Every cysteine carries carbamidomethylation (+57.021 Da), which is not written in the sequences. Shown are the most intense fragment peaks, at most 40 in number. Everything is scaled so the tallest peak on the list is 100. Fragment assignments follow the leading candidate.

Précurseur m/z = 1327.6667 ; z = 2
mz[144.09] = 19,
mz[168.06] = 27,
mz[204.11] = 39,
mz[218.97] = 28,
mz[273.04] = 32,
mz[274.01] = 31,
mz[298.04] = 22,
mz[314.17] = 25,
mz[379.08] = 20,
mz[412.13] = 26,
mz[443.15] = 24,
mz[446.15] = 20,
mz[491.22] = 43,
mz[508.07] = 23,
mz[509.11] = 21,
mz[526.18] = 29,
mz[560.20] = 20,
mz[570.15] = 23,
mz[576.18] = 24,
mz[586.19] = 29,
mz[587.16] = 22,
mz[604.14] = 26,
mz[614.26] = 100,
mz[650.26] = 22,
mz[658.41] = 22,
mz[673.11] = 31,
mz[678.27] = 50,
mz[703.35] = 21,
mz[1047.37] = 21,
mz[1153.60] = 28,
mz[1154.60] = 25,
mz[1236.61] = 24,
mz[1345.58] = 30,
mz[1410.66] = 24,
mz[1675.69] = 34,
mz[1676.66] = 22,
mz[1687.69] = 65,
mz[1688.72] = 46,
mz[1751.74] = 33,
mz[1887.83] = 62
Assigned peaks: 273.04 [b3], 379.08 [y3], 491.22 [b5], 508.07 [y4], 576.18 [a6], 586.19 [b6-H2O], 604.14 [b6], 673.11 [y12++], 678.27 [y6], 703.35 [b7], 1047.37 [y9], 1345.58 [y12], 1751.74 [y15]
Interpretation: GSQAFLVSIYNEQGIQQIGLEM(+15.99)GR [90%]
Calculated monoisotopic mass: 2653.3170 Da
Precursor error: +0.7 ppm
Matched intensity: 31%
Cleavages seen: 10 of 23
Observed mass: 2653.319 Da
Order taken from the database: G1-Q3, A4-F5, S8-I9, Y10-E12, Q13-I15, Q16-I18, G19-L20, M22-R24

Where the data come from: Protein cleavage by trypsin. MS/MS fragmentation: HCD. Expect fragment mass errors of up to 0.5 m/z.